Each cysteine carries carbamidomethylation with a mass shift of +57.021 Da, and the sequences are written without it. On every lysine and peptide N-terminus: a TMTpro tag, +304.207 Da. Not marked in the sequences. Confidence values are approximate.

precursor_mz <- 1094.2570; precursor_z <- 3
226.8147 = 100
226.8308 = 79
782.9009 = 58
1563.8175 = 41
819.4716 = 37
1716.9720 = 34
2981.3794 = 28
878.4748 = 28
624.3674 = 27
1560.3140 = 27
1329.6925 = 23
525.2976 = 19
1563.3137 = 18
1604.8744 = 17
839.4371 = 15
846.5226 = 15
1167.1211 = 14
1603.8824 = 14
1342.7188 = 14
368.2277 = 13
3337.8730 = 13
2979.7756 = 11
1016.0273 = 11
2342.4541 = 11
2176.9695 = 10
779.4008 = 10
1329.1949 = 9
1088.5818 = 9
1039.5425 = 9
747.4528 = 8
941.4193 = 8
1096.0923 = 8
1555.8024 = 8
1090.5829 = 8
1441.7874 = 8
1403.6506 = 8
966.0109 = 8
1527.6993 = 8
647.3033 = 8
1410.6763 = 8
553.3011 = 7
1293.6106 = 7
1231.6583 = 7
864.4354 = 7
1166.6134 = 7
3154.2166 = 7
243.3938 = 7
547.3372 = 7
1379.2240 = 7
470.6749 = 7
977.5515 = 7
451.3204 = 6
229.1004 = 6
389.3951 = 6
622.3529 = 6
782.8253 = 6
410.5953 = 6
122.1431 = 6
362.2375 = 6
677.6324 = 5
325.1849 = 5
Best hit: GYVPVENRETDLPVGFIGVDALYSPIR (90%)
Modified residues: only the fixed ones; Formula: C144[13C]7H235N35[15N]2O44; Error: +0.8 ppm; Matched intensity: 36%; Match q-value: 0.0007; Organism: Bdellovibrio bacteriovorus; Order not fixed by the main ion series: P4-E6, N7-D11, P13-G15, G18-D20, A21-R27
Ions assigned:
* 362.2375 = b1
* 368.2277 = y3-NH3
* 525.2976 = b2
* 624.3674 = b3
* 782.9009 = b11^2
* 819.4716 = y7
* 839.4371 = b12^2
* 966.0109 = b15^2
* 1039.5425 = b16^2
* 1088.5818 = parent-NH3^3
* 1090.5829 = y10
* 1096.0923 = b17^2
* 1166.6134 = y21^2
* 1167.1211 = y21^2+i
* 1231.6583 = b20^2
* 1329.1949 = y24^2
* 1329.6925 = y24^2+i
* 1603.8824 = y15
* 1604.8744 = y15+i
* 1716.9720 = y16

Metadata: The sample was sourced from Bdellovibrio bacteriovorus HD100. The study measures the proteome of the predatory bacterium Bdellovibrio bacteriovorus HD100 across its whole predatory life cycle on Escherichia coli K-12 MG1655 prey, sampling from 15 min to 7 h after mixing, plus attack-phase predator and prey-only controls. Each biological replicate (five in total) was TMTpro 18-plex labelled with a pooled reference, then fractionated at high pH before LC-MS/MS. Experimental condition: strain: HD100 and K-12 MG1655; material: cell pellet; genotype: wild type; medium: Ca/HEPES buffer. Digestion: trypsin. Instrument of acquisition: Orbitrap Fusion Lumos.